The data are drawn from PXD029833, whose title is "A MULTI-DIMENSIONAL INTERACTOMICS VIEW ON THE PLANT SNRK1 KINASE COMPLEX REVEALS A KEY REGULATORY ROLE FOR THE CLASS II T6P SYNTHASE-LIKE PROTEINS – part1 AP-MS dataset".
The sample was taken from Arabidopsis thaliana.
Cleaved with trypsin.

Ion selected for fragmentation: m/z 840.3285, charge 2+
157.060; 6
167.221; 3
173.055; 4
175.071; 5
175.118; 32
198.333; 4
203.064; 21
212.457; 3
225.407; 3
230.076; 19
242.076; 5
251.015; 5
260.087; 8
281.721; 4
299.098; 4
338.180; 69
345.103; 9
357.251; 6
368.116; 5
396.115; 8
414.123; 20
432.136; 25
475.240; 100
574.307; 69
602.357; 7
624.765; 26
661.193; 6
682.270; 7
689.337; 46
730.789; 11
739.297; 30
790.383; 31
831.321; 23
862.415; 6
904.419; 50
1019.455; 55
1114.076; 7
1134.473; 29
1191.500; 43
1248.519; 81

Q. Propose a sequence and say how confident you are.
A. SDGGDGGDDNTDVHYR
ID confidence: confident, 99%

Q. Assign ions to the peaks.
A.
475.240  y3+
1248.519  y11+
574.307  y4+
338.180  y2+
1019.455  y8+
904.419  y7+
689.337  y5+
1191.500  y10+
175.118  y1+
790.383  y6+
739.297  y14++
1134.473  y9+
624.765  y11++
432.136  b5+
831.321  precursor-H2O++
203.064  b2+
414.123  b5-H2O+
230.076  int DN
730.789  y14-NH3++
345.103  int DDN
260.087  b3+
682.270  y12++
661.193  b8+
175.071  a2+
242.076  b3-H2O+
299.098  b4-H2O+
173.055  int DG